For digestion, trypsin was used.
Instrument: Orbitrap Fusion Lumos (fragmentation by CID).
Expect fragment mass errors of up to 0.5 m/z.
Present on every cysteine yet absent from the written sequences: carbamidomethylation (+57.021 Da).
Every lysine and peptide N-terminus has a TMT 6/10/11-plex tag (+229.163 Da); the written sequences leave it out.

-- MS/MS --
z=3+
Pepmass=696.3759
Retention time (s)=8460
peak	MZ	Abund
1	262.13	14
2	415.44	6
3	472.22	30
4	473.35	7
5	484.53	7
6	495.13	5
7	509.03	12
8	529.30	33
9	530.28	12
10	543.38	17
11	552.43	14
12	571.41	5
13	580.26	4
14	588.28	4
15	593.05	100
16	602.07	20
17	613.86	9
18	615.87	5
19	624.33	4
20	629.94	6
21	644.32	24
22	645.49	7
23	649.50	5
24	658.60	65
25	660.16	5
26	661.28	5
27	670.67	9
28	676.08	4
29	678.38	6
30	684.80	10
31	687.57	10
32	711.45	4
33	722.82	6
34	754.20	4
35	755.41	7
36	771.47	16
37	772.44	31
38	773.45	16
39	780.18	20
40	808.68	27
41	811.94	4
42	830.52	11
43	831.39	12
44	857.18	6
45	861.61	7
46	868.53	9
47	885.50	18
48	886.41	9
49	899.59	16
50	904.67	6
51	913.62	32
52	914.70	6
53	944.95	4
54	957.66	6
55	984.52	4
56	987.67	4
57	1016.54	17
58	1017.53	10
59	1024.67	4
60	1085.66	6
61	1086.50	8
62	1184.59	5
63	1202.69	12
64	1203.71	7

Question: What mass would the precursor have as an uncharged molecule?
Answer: The expression (m/z − 1.00728) × 3 evaluates to 2086.106 Da.

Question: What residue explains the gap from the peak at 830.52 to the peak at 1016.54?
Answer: The match is tryptophan (W): gap 186.02, residue mass 186.08.

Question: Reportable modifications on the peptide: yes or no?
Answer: None.

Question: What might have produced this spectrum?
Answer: EVLQMWSVLQDGPISR
Estimated confidence: 99%
Next best: none

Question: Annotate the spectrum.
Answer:
| m/z | ion |
|---|---|
| 262.13 | y2 |
| 472.22 | y4 |
| 473.35 | y4 13C |
| 529.30 | y5 |
| 530.28 | y5 13C |
| 543.38 | a3 |
| 552.43 | b7 2+ |
| 571.41 | b3 |
| 593.05 | b8-H2O 2+ |
| 602.07 | b8 2+ |
| 644.32 | y6 |
| 645.49 | y6 13C |
| 649.50 | b9-H2O 2+ |
| 658.60 | b9 2+ |
| 755.41 | y7-NH3 |
| 772.44 | y7 |
| 773.45 | y7 13C |
| 780.18 | b11 2+ |
| 808.68 | b12 2+ |
| 830.52 | b5 |
| 857.18 | b13 2+ |
| 885.50 | y8 |
| 886.41 | y8 13C |
| 904.67 | b14-H2O 2+ |
| 913.62 | b14 2+ |
| 984.52 | y9 |
| 1016.54 | b6 |
| 1017.53 | b6 13C |
| 1086.50 | b7-NH3 |
| 1184.59 | b8-H2O |
| 1202.69 | b8 |
| 1203.71 | b8 13C |

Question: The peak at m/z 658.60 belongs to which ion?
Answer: Peak at m/z 658.60, assigned b9 2+: the first 9 residues (EVLQMWSVL), charge 2+.

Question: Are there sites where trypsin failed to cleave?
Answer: Missed cleavages: none.

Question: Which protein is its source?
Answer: KICSTOR complex protein kaptin (KPTN, Q9Y664), residues 237 to 252.

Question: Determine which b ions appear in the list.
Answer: b3, b5, b6, b7, b8, b9, b11, b12, b13 and b14.